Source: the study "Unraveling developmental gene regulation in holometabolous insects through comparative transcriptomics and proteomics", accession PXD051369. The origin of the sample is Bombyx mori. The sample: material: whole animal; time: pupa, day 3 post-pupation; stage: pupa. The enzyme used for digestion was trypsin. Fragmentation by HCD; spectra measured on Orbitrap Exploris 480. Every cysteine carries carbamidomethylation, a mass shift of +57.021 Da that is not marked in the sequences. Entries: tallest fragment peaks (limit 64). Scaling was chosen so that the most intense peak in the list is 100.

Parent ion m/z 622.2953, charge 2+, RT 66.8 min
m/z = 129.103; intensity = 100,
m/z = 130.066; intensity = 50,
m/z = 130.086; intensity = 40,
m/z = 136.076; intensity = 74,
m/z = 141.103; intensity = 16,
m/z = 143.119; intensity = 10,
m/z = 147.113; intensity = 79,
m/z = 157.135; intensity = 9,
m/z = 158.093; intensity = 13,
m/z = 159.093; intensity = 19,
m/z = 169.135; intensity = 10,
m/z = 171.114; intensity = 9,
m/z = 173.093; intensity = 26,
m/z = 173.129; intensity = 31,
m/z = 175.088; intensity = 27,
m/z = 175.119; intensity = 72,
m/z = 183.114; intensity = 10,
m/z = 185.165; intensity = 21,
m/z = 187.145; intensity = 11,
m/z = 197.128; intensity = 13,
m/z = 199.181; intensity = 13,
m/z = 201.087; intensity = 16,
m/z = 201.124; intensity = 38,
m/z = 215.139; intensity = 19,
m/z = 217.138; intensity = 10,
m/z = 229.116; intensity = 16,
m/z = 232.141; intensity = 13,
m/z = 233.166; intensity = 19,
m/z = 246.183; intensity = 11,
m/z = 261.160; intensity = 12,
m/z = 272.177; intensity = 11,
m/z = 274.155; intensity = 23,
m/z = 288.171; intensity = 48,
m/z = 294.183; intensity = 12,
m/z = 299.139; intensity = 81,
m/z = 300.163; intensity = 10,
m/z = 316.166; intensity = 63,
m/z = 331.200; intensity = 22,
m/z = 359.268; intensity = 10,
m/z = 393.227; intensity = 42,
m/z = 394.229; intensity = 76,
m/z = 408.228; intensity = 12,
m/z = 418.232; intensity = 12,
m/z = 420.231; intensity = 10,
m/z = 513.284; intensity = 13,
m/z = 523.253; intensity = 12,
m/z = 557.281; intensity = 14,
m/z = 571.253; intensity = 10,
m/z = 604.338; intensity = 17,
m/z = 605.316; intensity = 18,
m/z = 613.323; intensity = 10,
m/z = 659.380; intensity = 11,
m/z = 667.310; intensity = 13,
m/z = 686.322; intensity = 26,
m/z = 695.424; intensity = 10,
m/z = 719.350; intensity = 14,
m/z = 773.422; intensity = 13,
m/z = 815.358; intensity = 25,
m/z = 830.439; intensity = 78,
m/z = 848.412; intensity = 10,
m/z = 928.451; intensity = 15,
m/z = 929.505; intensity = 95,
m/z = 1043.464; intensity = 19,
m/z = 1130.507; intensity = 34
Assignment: ISDLEYDNFK
Confidence in the match: secure
Modifications: none | Chemical formula: C56H82N12O20 | Monoisotopic mass: 1242.5768 Da | Intensity explained: 31% | Bond coverage: 9 of 9 | Protein match: Small ribosomal subunit protein uS9m (101745649, A0A8R1WJH6) | Position in protein: 212-221 | Organism: Bombyx mori | Measured neutral mass: 1242.576 Da | Order not fixed by the main ion series: none
What each peak is: 129.103: y1-H2O; 130.086: y1-NH3; 136.076: imm(Y); 147.113: y1; 173.129: a2; 183.114: b2-H2O; 201.124: b2; 294.183: y2; 408.228: y3; 523.253: y4; 686.322: y5; 815.358: y6; 928.451: y7; 1043.464: y8; 1130.507: y9